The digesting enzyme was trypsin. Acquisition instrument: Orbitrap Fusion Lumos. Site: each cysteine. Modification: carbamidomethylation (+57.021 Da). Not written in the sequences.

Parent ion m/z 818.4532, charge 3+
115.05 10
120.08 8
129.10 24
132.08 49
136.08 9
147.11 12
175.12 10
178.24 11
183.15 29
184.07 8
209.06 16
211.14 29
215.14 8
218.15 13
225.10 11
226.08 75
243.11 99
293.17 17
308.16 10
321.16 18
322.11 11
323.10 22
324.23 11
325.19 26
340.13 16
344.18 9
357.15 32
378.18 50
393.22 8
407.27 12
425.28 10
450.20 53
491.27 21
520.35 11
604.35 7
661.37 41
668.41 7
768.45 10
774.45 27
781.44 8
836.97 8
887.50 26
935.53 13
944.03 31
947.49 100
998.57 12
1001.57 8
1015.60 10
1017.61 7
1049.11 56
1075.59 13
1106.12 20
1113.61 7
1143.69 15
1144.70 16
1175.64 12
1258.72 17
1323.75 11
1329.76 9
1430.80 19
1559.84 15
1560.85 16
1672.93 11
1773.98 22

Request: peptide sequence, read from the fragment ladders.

The precursor at m/z 818.4532 with charge 3+ has a neutral mass of 2452.338 Da.

y ladder from the C-terminus, baseline water + proton = 19.018:
y1 147.11: +128.09 = K
y2 218.15: +71.04 = A
y3 378.18: +160.03 = C(+57.02)
y4 491.27: +113.09 = L/I
y5 604.35: +113.08 = L/I
y6 661.37: +57.02 = G
y7 774.45: +113.08 = L/I
y9 1015.60: +241.15 = possibly L/I + Q
y10 1143.69: +128.09 = K
y11 1258.72: +115.03 = D
y12 1329.76: +71.04 = A
y13 1430.80: +101.04 = T
y14 1559.84: +129.04 = E
y15 1672.93: +113.09 = L/I
y16 1773.98: +101.05 = T
Remainder from the last y ion to MH+: 679.37 = an unresolved gap

b-ion ladder, read starting at the N-terminus, from a single proton (1.007):
b2 243.11: +242.10 = possibly N + Q
b3 357.15: +114.04 = N

Joining the ladders at b 357.15 and y 1773.98: 323.22 = an unresolved gap

What the steps support is <gap 242.10>N<gap 323.22>TLETADK<gap 241.15>LGLLCAK; they leave the rest open. L stands for leucine or isoleucine, which have the same mass.

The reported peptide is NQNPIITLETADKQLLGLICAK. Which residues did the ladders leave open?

242.10: NQ, 242.102 by calculation
323.22: PII, 323.221 by calculation
241.15: QL, 241.143 by calculation
Total: 2452.336 Da calculated, 2452.338 Da from the precursor.

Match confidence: 99%
Fragment matches: b2 (243.11), b2-NH3 (226.08), y19^2 (1049.11), y3 (378.18), y6 (661.37), b3 (357.15), y17^2 (944.03), internal PI-CO (183.15), internal PI (211.14), y7 (774.45), internal NPI (325.19), y16^2 (887.50), y1-H2O (129.10), y16 (1773.98), y4 (491.27), y20^2 (1106.12), y13 (1430.80), y11 (1258.72), y14 M+1 (1560.85), b3-NH3 (340.13), y10 M+1 (1144.70), y10 (1143.69), y14 (1559.84), y17-NH3^2 (935.53), y2 (218.15), y9-NH3 (998.57), y1 (147.11), b2-H2O (225.10), y15 (1672.93), internal PII (324.23), y9 (1015.60), internal PIIT (425.28), y12 (1329.76), internal TLE (344.18), internal IT (215.14), y15^2 (836.97), y5 (604.35)